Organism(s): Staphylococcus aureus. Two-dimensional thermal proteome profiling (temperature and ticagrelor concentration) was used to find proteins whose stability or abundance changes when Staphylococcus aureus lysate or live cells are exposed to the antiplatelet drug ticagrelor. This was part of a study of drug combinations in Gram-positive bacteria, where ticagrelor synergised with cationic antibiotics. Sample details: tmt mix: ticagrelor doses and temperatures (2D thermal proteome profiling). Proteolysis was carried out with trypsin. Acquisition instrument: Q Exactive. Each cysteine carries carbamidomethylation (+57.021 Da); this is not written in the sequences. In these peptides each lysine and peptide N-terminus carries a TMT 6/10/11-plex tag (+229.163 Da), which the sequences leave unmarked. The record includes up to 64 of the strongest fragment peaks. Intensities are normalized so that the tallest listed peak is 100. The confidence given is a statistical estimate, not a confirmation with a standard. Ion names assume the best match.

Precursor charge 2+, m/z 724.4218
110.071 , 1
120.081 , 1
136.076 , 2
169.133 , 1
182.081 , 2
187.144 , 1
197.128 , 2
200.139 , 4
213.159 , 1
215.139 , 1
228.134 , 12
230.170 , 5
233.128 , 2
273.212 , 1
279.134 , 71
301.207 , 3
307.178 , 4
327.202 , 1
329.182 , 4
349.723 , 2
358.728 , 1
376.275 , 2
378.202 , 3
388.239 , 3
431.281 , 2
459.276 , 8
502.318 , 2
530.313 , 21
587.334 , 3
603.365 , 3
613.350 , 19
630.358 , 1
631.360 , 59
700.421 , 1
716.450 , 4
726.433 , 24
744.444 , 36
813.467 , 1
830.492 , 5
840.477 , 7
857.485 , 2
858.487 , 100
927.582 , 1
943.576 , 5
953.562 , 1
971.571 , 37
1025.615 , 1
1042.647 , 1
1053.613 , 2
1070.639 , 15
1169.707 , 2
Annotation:
| m/z | ion |
|---|---|
| 858.487 | b7 |
| 279.134 | y2 |
| 631.360 | b5 |
| 971.571 | b8 |
| 744.444 | b6 |
| 726.433 | b6-H2O |
| 530.313 | b4 |
| 613.350 | b5-H2O |
| 1070.639 | b9 |
| 228.134 | internal-IN |
| 459.276 | b3 |
| 840.477 | b7-H2O |
| 830.492 | a7 |
| 943.576 | a8 |
| 230.170 | intact tag |
| 329.182 | internal-TIN |
| 200.139 | internal-IN-CO |
| 716.450 | a6 |
| 301.207 | b1 |
| 388.239 | b2 |
| 378.202 | y3 |
| 603.365 | a5 |
| 1169.707 | b10 |
| 182.081 | y1 |
| 197.128 | internal-VP |
| 1053.613 | b9-NH3 |
| 136.076 | imm(Y) |
| 502.318 | a4 |
| 431.281 | a3 |
| 215.139 | internal-TI |
| 169.133 | internal-VP-CO |
| 1042.647 | a9 |
| 953.562 | b8-H2O |
| 327.202 | internal-NIV |
| 213.159 | internal-IV |
| 187.144 | internal-TI-CO |
| 273.212 | a1 |
Assignment: ASAATINIVVPY (prob. 0.99)
Modified residues: only the fixed ones | Calculated mass: 1446.8285 Da | Precursor error: +0.4 ppm | Explained intensity: 95% | From protein: Ribose-phosphate pyrophosphokinase (prs, P65236) | Species: Staphylococcus aureus | Observed mass: 1446.829 Da | Cleavage: one end was not made by the enzyme | Residues the ladder does not order: none